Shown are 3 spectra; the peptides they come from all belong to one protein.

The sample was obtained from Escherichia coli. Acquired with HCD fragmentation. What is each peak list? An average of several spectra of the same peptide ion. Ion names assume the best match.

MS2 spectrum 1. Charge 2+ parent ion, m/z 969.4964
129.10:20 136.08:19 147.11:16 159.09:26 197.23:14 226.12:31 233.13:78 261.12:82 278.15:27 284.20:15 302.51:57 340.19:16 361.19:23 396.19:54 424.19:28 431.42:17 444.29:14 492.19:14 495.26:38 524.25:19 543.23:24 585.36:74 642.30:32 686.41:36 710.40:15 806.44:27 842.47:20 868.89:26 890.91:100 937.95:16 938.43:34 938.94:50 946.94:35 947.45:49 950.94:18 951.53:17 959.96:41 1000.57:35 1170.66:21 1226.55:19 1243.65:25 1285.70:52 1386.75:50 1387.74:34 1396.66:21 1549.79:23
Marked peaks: 147.11 y1 | 585.36 y5 | 686.41 y6 | 1000.57 y9 | 1170.66 y11 | 1285.70 y12 | 1386.75 y13 | 226.12 b3 | 938.43 b9 | 129.10 y1-H2O | 340.19 int PEL | 424.19 int PYY | 136.08 immonium Y | 1387.74 y13 iso1
First choice: GAPYYTN[Deamidated]AVSQVTPELVK
P(correct): 99%

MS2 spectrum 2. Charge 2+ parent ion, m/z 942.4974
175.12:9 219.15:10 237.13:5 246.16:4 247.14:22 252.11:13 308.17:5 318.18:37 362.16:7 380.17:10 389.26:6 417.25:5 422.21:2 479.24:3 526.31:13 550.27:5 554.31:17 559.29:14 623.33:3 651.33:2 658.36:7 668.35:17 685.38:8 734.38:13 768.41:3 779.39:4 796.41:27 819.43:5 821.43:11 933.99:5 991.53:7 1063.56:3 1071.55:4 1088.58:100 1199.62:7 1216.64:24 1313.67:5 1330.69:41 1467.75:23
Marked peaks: 175.12 y1 | 246.16 y2 | 559.29 y5 | 658.36 y6 | 821.43 y7 | 991.53 y9 | 1088.58 y10 | 1216.64 y11 | 1330.69 y12 | 1467.75 y13 | 734.38 y13++ | 819.43 y15++ | 247.14 b2 | 318.18 b3 | 417.25 b4 | 554.31 b5 | 668.35 b6 | 796.41 b7 | 1063.56 b10 | 1071.55 y10-NH3 | 1199.62 y11-NH3 | 1313.67 y12-NH3 | 651.33 b6-NH3 | 779.39 b7-NH3 | 219.15 a2 | 389.26 a4 | 526.31 a5 | 768.41 a7 | 933.99 p-NH3++ | 237.13 int VH | 252.11 int HN | 308.17 int AVH | 380.17 int HNQ | 422.21 int AVHN | 479.24 int VHNQ
First choice: FVAVHNQPGLYVGQQAR
P(correct): 99%

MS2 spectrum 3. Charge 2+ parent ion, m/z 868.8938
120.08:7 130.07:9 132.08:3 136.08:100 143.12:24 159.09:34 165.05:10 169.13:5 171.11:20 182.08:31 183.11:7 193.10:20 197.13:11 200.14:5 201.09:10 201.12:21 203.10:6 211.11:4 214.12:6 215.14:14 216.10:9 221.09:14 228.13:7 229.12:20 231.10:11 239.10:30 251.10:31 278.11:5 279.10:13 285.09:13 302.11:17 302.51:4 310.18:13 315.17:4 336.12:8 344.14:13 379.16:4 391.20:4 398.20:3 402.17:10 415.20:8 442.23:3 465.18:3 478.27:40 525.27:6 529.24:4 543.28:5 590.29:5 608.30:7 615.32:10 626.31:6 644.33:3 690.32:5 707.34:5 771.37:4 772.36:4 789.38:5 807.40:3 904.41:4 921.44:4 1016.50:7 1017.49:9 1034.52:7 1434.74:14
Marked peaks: 182.08 y1 | 239.10 y2 | 402.17 y3 | 229.12 b2 | 442.23 b4 | 543.28 b5 | 644.33 b6 | 921.44 b8 | 1034.52 b9 | 221.09 y2-H2O | 211.11 b2-H2O | 310.18 b3-H2O | 525.27 b5-H2O | 626.31 b6-H2O | 789.38 b7-H2O | 904.41 b8-NH3 | 1016.50 b9-H2O | 1017.49 b9-NH3 | 201.12 a2 | 200.14 int NL-CO | 203.10 int TT | 214.12 int VN | 216.10 int NT | 228.13 int NL | 251.10 int DY-CO | 278.11 int YN | 279.10 int DY | 302.11 int WD | 315.17 int VNT | 336.12 int DYG | 379.16 int TYN | 391.20 int YNL | 415.20 int LWD | 465.18 int WDY | 529.24 int NLWD | 136.08 immonium Y | 159.09 immonium W
First choice: EVVNTTYNLWDYGY
P(correct): 99%

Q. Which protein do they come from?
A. Outer membrane protein Slp (slp, P37194).

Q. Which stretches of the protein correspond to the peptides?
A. FVAVHNQPGLYVGQQAR (38-54), EVVNTTYNLWDYGY (148-161), GAPYYTNAVSQVTPELVK (171-188).

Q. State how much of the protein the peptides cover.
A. That is 49 of 188 residues, so 26%.